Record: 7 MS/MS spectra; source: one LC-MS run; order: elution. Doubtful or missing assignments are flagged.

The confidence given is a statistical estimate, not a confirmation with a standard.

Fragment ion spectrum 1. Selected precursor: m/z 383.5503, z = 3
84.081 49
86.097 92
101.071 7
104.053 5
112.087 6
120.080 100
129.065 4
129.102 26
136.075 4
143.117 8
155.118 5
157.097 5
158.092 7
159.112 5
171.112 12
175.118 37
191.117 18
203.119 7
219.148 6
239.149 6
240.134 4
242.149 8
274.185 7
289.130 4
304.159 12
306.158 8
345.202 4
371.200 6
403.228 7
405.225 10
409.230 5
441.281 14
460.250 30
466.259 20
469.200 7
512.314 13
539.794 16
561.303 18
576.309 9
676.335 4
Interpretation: KGLAAFTGVER
How sure: 0.99
Other contenders: none
Labelled peaks: 120.080 -> imm F, 86.097 -> imm L/I, 84.081 -> imm K-NH3, 175.118 -> y_1, 460.250 -> y_4, 129.102 -> int GV-CO, 561.303 -> y_5, 441.281 -> b_5, 171.112 -> int GL, 304.159 -> y_2, 143.117 -> int GL-CO, 242.149 -> int GLA, 403.228 -> y_3, 158.092 -> y_1-NH3, 112.087 -> imm R-NH3, 157.097 -> int GV, 345.202 -> b_7²⁺

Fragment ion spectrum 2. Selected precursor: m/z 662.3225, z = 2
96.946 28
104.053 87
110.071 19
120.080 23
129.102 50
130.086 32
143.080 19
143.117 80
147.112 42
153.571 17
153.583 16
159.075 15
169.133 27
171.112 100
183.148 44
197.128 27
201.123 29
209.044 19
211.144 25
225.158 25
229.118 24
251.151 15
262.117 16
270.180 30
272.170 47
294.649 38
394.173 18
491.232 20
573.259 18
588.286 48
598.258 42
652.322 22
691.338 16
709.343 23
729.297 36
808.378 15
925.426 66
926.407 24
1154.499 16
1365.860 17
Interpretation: AVVEPVMGFC(cam)SK
How sure: 0.99
Other contenders: none
Labelled peaks: 171.112 -> b_2, 104.053 -> imm M, 143.117 -> a_2, 925.426 -> y_8, 129.102 -> y_1-H2O, 147.112 -> y_1, 598.258 -> y_5, 729.297 -> y_6, 130.086 -> y_1-NH3, 270.180 -> b_3, 201.123 -> int VE-CO, 169.133 -> int PV-CO, 197.128 -> int PV, 229.118 -> int VE, 120.080 -> imm F, 394.173 -> y_3

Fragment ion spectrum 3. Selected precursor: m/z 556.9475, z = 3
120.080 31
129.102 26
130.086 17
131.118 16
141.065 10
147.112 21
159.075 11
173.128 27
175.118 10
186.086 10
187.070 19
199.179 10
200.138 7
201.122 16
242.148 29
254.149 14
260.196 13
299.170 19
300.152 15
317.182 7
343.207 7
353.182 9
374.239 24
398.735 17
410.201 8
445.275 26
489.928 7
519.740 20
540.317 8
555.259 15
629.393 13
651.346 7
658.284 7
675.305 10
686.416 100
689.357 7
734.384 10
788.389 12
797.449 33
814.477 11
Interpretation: KYNLQSFIVRDDNG
How sure: 0.60
Other contenders: other [0.40]
Labelled peaks: 120.080 -> imm F, 788.389 -> y_7, 675.305 -> y_6, 734.384 -> b_6, 658.284 -> y_6-NH3
Likely also present: ADLQGALANLK (2+, m/z 557.32): 147.112 -> y_1, 187.070 -> b_2, 260.196 -> y_2, 374.239 -> y_3, 445.275 -> y_4, 686.416 -> y_7, 814.477 -> y_8

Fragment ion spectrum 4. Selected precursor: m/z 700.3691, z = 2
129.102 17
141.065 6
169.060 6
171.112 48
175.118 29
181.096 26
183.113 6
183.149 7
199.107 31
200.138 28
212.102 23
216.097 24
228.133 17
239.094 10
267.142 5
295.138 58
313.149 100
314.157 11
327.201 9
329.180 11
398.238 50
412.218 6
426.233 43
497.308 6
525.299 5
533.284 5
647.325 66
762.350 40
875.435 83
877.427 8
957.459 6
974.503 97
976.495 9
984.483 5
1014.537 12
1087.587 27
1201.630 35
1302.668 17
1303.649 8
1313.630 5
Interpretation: PTNIVIDNNLMR
How sure: 0.99
Other contenders: none
Labelled peaks: 313.149 -> b_3, 974.503 -> y_8, 875.435 -> y_7, 647.325 -> y_5, 295.138 -> b_3-H2O, 398.238 -> a_4, 171.112 -> a_2, 426.233 -> b_4, 762.350 -> y_6, 1201.630 -> y_10, 199.107 -> b_2, 175.118 -> y_1, 200.138 -> int NI-CO, 1087.587 -> y_9, 181.096 -> b_2-H2O, 216.097 -> int TN, 228.133 -> int NI, 1302.668 -> y_11, 329.180 -> int TNI, 327.201 -> int NIV, 497.308 -> a_5, 525.299 -> b_5, 533.284 -> y_4

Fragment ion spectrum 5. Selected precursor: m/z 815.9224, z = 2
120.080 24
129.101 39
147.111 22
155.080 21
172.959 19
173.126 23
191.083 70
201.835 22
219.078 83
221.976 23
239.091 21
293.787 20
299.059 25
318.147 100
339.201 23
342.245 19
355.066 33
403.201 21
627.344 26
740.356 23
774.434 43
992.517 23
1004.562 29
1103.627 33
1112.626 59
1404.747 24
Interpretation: M(ox)AVNSPIQGSAADLIK
How sure: 0.90
Other contenders: none
Labelled peaks: 318.147 -> b_3, 219.078 -> b_2, 191.083 -> a_2, 1112.626 -> y_11, 774.434 -> y_8, 129.101 -> y_1-H2O, 339.201 -> int PIQ, 147.111 -> y_1, 155.080 -> b_2-CH4SO

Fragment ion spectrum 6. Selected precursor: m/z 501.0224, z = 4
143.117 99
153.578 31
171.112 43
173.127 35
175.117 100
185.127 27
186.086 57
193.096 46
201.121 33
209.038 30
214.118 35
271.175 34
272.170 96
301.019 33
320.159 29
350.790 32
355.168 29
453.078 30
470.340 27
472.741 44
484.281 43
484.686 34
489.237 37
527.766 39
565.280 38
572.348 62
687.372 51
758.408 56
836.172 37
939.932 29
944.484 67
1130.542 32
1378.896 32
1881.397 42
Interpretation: GLIAVVGYVGQGEADTAKPR
How sure: 0.90
Other contenders: none
Labelled peaks: 175.117 -> y_1, 143.117 -> a_2, 272.170 -> y_2, 944.484 -> y_9, 572.348 -> y_5, 186.086 -> int GQ, 758.408 -> y_7, 687.372 -> y_6, 472.741 -> y_9²⁺, 171.112 -> b_2, 527.766 -> y_10-H2O²⁺, 565.280 -> y_11²⁺, 320.159 -> int VGY, 185.127 -> int IA

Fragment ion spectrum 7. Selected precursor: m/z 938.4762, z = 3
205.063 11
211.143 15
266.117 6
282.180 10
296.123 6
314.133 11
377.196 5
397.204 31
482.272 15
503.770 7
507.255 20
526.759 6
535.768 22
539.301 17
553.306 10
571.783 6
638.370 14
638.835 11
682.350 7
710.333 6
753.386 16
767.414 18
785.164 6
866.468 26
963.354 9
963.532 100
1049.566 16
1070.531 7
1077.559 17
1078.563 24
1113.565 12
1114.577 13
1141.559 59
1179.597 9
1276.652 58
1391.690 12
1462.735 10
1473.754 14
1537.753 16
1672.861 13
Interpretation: RGPIEEALM(ox)GAPIADPTDPVEVGHVAR
How sure: 0.99
Other contenders: none
Labelled peaks: 963.532 -> y_9, 1141.559 -> b_11, 1276.652 -> y_12, 397.204 -> int GPIE, 866.468 -> b_8, 1078.563 -> y_10, 535.768 -> b_10²⁺, 507.255 -> b_9²⁺, 767.414 -> y_7, 1077.559 -> b_11-CH4SO, 539.301 -> y_5, 753.386 -> b_7, 1537.753 -> b_15, 211.143 -> int PI, 482.272 -> y_9²⁺, 638.370 -> y_6, 1473.754 -> b_15-CH4SO, 1114.577 -> a_11 iso1, 1672.861 -> y_16, 1391.690 -> y_13, 1113.565 -> a_11, 205.063 -> int M(ox)G, 314.133 -> int DPT, 638.835 -> y_12²⁺, 282.180 -> int API, 553.306 -> b_5, 1462.735 -> y_14, 1179.597 -> y_11, 682.350 -> b_6, 1070.531 -> b_10, 526.759 -> b_10-H2O²⁺, 296.123 -> int DPT-H2O, 377.196 -> b_7²⁺

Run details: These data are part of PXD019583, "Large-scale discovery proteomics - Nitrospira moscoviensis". Sample: Nitrospira moscoviensis. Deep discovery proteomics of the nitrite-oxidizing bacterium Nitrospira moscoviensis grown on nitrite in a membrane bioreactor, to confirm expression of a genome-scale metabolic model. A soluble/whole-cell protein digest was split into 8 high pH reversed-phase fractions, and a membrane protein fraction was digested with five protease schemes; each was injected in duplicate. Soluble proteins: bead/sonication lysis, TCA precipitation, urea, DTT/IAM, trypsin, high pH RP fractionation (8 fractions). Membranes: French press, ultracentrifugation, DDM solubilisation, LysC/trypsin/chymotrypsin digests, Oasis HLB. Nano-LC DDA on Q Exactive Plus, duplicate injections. The sample: run type: fraction series; strain: M-1; genome: NZ_CP011801.1; material: cells; medium: NOB mineral salts medium with nitrite; setting: membrane bioreactor, steady state; extract: soluble protein fraction, high pH reversed-phase fractionated; fraction: high pH fraction 5. Peptides were generated by digestion with trypsin.